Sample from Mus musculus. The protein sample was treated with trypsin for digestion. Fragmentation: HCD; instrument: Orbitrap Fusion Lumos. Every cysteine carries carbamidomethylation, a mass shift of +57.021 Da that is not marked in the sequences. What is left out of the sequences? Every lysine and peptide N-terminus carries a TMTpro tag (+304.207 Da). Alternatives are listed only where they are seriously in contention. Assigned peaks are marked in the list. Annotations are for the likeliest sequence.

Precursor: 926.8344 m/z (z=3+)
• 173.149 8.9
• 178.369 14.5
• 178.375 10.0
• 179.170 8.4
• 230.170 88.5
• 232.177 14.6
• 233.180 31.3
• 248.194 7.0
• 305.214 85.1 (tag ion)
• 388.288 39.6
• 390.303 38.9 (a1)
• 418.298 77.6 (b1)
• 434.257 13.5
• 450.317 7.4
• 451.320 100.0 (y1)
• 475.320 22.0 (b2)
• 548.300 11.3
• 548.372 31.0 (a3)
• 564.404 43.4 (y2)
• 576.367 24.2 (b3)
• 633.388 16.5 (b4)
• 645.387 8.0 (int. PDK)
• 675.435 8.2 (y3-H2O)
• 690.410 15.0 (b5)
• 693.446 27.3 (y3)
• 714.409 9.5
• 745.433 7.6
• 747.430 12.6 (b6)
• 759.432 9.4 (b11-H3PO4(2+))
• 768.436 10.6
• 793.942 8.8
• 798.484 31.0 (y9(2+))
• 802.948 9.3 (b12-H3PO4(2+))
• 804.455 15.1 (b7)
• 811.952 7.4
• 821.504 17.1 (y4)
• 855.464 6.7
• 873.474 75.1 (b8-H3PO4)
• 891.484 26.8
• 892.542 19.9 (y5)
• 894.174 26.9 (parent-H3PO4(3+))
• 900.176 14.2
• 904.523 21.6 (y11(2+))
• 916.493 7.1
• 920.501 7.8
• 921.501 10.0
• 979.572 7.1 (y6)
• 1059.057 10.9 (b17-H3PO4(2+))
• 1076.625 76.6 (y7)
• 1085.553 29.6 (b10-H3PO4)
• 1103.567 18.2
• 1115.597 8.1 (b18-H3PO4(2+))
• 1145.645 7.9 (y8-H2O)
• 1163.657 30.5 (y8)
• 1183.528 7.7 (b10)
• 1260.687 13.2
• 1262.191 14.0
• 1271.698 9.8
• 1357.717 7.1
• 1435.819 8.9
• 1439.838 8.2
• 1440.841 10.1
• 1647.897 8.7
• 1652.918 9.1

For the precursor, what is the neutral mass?
2777.481 Da; that is (m/z − 1.00728) times 3.

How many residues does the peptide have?
Residues: 19.

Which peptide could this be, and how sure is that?
LGTGGGGS[+79.9663]PDKSPSAQELK
Confidence in the match: near certain, 99%

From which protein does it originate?
E3 ubiquitin-protein ligase CHIP (Stub1, Q9WUD1), residues 13 to 31.

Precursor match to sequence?
Taking 926.8334 as the calculated m/z, the error equals +1.1 ppm.